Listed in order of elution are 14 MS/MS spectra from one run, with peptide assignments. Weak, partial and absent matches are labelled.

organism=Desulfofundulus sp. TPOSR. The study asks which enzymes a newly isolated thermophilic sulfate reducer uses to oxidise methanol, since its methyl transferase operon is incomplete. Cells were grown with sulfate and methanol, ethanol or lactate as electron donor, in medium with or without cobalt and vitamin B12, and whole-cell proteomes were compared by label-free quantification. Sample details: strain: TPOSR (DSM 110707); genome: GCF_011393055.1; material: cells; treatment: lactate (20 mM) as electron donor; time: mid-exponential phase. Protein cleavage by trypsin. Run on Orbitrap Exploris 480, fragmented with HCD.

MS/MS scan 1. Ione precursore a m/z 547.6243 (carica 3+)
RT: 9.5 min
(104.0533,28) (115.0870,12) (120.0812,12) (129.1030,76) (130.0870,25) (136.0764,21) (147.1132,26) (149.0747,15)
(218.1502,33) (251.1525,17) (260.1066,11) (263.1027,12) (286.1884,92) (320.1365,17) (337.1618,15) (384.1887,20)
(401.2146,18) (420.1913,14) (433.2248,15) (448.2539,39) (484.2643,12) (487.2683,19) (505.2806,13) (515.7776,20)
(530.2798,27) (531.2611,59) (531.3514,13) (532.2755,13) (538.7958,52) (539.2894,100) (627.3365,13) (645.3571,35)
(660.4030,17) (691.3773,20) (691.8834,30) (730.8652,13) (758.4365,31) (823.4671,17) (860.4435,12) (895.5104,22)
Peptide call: MQKGEMLYEGKAKK [0.90]
Backbone bonds with an ion: 5 of 13; Measured neutral mass: 1639.851 Da
Peak labels:
147.11: y1
660.40: y6
823.47: y7
627.34: y11^2
691.38: y12^2
260.11: b2
129.10: y1-H2O
130.09: y1-NH3
104.05: M immonium
136.08: Y immonium
691.88: y12^2 isotope

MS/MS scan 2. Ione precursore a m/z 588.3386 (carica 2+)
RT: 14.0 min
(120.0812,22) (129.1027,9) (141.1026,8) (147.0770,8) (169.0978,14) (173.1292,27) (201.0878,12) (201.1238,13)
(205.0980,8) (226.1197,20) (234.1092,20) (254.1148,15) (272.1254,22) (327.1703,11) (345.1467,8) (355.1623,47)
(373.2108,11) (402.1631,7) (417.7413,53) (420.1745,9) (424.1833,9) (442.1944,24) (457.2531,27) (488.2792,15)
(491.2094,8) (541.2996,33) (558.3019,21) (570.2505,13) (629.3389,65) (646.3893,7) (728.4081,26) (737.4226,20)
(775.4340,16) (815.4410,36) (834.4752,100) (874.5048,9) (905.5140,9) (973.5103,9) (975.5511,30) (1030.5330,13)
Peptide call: TVTVELKETR [0.90]
Backbone bonds with an ion: 4 of 9; Measured neutral mass: 1174.663 Da
Peak labels:
646.39: y5
775.43: y6
874.50: y7
975.55: y8
488.28: y8^2
201.12: b2
173.13: a2
Further peaks fit a co-eluting peptide: FGGTSVATPQGR, 2+, precursor 589.30. Ions: b2 205.10, y4 457.25, y5 558.30, y6 629.34, y7 728.41, y8 815.44, y10 973.51, y11 1030.53

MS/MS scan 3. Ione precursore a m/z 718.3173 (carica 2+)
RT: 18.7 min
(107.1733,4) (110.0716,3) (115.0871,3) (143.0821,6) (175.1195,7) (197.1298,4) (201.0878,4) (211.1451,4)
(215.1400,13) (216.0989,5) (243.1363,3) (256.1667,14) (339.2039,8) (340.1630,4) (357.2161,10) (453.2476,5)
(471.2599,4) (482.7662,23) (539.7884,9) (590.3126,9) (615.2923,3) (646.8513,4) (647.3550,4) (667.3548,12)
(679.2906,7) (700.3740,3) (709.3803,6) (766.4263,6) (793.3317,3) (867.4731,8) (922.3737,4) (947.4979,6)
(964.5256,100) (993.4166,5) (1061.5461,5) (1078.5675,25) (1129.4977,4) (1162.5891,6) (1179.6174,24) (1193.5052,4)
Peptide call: EIAEAENPM[Oxidation]EMR [0.45] / EIAEAENPMEM[Oxidation]R [0.40]
The site of the modification is ambiguous.
Measured neutral mass: 1434.620 Da
Peak labels for the first candidate:
175.12: y1
679.29: y5
793.33: y6
922.37: y7
993.42: y8
1193.51: y10
243.14: b2
615.29: y5-CH4SO
1129.50: y10-CH4SO
215.14: a2

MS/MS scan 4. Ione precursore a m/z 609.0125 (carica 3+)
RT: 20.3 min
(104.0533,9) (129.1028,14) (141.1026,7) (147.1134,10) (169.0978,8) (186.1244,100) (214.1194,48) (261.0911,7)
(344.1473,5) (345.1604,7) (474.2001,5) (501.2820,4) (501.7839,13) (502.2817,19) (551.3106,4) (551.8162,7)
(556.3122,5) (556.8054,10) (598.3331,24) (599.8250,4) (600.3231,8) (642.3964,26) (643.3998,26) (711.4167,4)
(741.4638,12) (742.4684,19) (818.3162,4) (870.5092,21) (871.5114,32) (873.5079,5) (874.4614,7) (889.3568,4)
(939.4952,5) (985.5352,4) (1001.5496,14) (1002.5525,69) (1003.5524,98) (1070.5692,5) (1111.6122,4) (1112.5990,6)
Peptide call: VIRPATGEDLEKIAANK [0.60]
Measured neutral mass: 1824.016 Da
Peak labels:
147.11: y1
1001.55: y9
501.28: y9^2
939.50: b9
129.10: y1-H2O
1112.60: y10-H2O
556.81: y10-H2O^2
Further peaks fit a co-eluting peptide: NVMEVPRLEK, 2+, precursor 607.83. Ions: b2 214.12, b3 345.16, b4 474.20, y5 642.40, y6 741.46, y7 870.51

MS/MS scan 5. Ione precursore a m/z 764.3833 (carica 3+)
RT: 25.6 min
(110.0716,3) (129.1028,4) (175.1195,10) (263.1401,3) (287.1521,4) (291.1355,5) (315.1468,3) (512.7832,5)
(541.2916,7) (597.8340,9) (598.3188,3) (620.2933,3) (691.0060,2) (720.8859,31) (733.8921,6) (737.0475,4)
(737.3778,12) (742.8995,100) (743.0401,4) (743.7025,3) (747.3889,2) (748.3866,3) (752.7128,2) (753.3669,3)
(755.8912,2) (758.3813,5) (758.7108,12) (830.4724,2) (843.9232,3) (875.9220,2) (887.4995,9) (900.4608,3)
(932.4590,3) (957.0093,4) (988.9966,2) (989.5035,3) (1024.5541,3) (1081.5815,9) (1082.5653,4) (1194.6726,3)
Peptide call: QWILENQANRPM[Oxidation]FNAMRR [0.35] / QWILENQANRPMFNAM[Oxidation]RR [0.25]
The site of the modification is ambiguous.
Measured neutral mass: 2290.128 Da
Peak labels for the first candidate:
175.12: y1
875.92: y14^2
932.46: y15^2
989.00: y16^2
315.15: b2
843.92: y14-CH4SO^2
900.46: y15-CH4SO^2
957.01: y16-CH4SO^2
287.15: a2
758.38: p-H2O^3
758.71: p-NH3^3
989.50: y16^2 isotope

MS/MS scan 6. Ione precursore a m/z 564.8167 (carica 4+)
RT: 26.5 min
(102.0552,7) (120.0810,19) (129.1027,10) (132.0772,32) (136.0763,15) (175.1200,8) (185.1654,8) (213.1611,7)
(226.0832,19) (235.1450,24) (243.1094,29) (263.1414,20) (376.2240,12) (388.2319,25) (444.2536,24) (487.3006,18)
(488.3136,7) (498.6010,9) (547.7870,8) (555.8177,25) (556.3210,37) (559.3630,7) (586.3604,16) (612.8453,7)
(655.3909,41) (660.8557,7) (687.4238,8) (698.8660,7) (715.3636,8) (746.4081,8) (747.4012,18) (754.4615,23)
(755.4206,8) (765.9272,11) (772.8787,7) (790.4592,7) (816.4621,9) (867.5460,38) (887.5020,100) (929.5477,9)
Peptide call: VNIVVHGHNPLLSEM[Oxidation]IVAAAR [0.60]
Measured neutral mass: 2255.238 Da
Peak labels:
175.12: y1
388.23: y4
487.30: y5
755.42: b14^2
746.41: b14-H2O^2
102.06: E immonium

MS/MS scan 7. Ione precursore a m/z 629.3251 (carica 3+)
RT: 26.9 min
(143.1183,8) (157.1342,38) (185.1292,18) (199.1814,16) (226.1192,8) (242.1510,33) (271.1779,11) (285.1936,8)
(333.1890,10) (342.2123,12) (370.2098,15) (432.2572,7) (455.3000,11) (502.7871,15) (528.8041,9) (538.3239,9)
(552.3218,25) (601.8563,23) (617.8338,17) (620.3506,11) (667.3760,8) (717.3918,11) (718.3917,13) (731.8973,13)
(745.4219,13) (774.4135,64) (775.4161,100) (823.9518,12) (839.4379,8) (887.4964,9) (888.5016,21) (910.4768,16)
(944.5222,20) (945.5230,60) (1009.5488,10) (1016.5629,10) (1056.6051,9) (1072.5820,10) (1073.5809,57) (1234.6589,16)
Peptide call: LLDYM[Oxidation]PQVAEEAVHVR [0.90]
Backbone bonds with an ion: 4 of 15; Measured neutral mass: 1884.953 Da
Peak labels:
839.44: y7
910.48: y8
1009.55: y9
1234.66: y11
617.83: y11^2
199.18: a2

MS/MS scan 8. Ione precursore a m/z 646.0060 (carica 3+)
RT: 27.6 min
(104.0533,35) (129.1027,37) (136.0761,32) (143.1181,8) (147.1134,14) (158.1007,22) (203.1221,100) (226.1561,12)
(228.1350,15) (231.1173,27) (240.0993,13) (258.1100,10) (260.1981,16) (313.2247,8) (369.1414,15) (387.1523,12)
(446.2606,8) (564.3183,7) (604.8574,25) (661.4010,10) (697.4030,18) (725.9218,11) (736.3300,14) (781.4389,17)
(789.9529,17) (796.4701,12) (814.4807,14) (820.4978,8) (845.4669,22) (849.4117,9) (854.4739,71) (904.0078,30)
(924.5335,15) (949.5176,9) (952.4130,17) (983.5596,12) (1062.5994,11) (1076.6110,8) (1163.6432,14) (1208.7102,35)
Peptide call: RLQELGVAGYLEQM[Oxidation]GGAK [0.90]
Backbone bonds with an ion: 6 of 17; Measured neutral mass: 1934.996 Da
Peak labels:
147.11: y1
736.33: y7
849.41: y8
697.40: b6
796.47: b7
924.53: b9
129.10: y1-H2O
104.05: M immonium
136.08: Y immonium

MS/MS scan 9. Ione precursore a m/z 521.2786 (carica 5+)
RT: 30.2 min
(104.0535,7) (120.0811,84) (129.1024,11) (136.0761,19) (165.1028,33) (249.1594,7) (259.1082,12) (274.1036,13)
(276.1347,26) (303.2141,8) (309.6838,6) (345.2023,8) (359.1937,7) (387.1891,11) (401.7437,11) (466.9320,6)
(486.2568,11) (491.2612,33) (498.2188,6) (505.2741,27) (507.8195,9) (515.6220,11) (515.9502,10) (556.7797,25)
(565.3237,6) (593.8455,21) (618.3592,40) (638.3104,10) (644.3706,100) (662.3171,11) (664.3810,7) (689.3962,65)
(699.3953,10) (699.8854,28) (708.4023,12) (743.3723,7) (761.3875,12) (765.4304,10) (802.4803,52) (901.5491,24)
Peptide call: KVTLIEKGELTDYMYDRLTASR [0.60]
Measured neutral mass: 2601.357 Da
Peak labels:
491.26: y8^2
556.78: y9^2
638.31: y10^2
664.38: b12^2
104.05: M immonium
136.08: Y immonium

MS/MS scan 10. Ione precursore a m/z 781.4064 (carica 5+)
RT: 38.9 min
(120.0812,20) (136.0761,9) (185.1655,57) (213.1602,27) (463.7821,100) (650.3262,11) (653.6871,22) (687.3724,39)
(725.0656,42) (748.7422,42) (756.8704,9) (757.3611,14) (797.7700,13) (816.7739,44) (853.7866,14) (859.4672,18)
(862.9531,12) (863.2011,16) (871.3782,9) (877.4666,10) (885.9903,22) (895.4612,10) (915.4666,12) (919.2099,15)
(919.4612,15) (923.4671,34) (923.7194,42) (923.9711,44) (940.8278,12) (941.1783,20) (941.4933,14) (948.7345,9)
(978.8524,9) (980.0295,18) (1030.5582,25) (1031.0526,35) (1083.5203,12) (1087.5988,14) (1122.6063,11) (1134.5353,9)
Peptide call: IVNETQFHNPFQGFALTSTPSEIRFDPLTGQRVR [0.90]
Backbone bonds with an ion: 12 of 33; Measured neutral mass: 3901.996 Da
Peak labels:
463.78: y8^2
885.99: y15^2
980.03: y17^2
653.69: y17^3
1030.56: y18^2
687.37: y18^3
725.07: y19^3
1122.61: y20^2
748.74: y20^3
797.77: y21^3
816.77: y22^3
859.47: y23^3
940.83: y25^3
978.85: y26^3
213.16: b2
1083.52: b9
756.87: b13^2
877.47: y15-NH3^2
185.17: a2
120.08: F immonium
1031.05: y18^2 isotope

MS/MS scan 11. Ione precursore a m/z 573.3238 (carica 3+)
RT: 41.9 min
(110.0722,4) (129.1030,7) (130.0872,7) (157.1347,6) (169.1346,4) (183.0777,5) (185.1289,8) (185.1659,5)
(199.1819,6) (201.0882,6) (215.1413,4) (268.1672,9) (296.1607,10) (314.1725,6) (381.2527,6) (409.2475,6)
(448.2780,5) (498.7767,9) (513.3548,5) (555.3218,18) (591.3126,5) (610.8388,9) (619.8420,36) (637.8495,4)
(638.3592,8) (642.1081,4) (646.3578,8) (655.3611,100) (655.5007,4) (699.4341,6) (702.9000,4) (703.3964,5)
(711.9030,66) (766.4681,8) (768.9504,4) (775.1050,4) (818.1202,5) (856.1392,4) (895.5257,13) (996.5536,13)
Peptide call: [Gln->pyro-Glu]-QAILAELTEKFRTSK [0.99]
Backbone bonds with an ion: 8 of 14; Measured neutral mass: 1716.950 Da
Peak labels:
638.36: y5
766.47: y6
996.55: y8
498.78: y8^2
555.32: y9^2
619.84: y10^2
655.36: y11^2
711.90: y12^2
183.08: b2
296.16: b3
409.25: b4
129.10: y1-H2O
130.09: y1-NH3
610.84: y10-H2O^2
646.36: y11-H2O^2
702.90: y12-H2O^2
703.40: y12-NH3^2
591.31: b6-H2O
268.17: a3
381.25: a4
157.13: int(AI-CO)
185.13: int(AI)
201.09: int(AE)
215.14: int(LT)
314.17: int(LAE)

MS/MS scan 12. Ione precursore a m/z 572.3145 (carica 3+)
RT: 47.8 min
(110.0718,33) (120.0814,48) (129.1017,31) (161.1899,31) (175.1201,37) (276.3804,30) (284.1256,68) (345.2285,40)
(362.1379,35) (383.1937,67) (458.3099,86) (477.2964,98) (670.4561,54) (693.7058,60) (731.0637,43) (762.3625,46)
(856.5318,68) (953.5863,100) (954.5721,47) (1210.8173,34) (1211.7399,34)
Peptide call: M[Oxidation]VDWTIPGEVLILGR [0.99]
Backbone bonds with an ion: 7 of 14; Measured neutral mass: 1713.922 Da
Peak labels:
175.12: y1
345.23: y3
458.31: y4
670.46: y6
856.53: y8
953.59: y9
477.30: y9^2
362.14: b3
762.36: b6
284.13: int(PGE)
383.19: int(PGEV)

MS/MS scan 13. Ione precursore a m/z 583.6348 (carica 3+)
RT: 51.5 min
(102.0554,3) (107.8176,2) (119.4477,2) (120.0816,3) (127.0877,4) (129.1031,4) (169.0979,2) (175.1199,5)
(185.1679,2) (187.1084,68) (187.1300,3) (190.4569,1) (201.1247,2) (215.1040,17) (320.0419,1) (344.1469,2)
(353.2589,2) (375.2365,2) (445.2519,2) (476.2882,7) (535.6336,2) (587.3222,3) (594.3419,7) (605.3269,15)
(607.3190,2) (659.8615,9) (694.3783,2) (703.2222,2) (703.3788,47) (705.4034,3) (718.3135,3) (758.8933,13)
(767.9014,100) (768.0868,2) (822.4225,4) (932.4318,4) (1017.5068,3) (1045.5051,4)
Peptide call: DVESMVRDLVETSIR [0.99]
Backbone bonds with an ion: 9 of 14; Measured neutral mass: 1747.883 Da
Peak labels:
175.12: y1
375.24: y3
476.29: y4
605.33: y5
594.34: y10^2
659.86: y11^2
703.38: y12^2
767.90: y13^2
215.10: b2
344.15: b3
1045.51: b9
587.32: y5-H2O
694.38: y12-H2O^2
758.89: y13-H2O^2
187.11: a2
1017.51: a9
201.12: int(SI)
102.06: E immonium

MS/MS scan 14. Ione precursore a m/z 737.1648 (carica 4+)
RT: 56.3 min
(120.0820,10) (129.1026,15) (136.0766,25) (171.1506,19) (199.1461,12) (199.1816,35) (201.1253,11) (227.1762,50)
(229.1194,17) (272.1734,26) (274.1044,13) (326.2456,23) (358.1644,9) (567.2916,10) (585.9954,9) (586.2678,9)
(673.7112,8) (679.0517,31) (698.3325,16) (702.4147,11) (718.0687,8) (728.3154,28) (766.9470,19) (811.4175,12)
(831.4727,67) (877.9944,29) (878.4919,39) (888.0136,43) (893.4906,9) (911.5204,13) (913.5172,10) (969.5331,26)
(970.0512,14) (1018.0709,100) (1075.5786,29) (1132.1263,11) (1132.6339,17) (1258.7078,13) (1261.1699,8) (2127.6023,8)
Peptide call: LLVVEELDPYIEEFVRGLGLEVTGKK [0.90]
Backbone bonds with an ion: 10 of 25; Measured neutral mass: 2944.630 Da
Peak labels:
766.95: y14^2
831.47: y15^2
888.01: y16^2
969.53: y17^2
1018.07: y18^2
679.05: y18^3
1075.58: y19^2
1132.13: y20^2
1261.17: y22^2
227.18: b2
326.25: b3
911.52: b8
129.10: y1-H2O
893.49: b8-H2O
199.18: a2
171.15: int(VV-CO)
199.15: int(VV)
201.13: int(VT)
229.12: int(VE)
358.16: int(VEE)
120.08: F immonium
136.08: Y immonium
1132.63: y20^2 isotope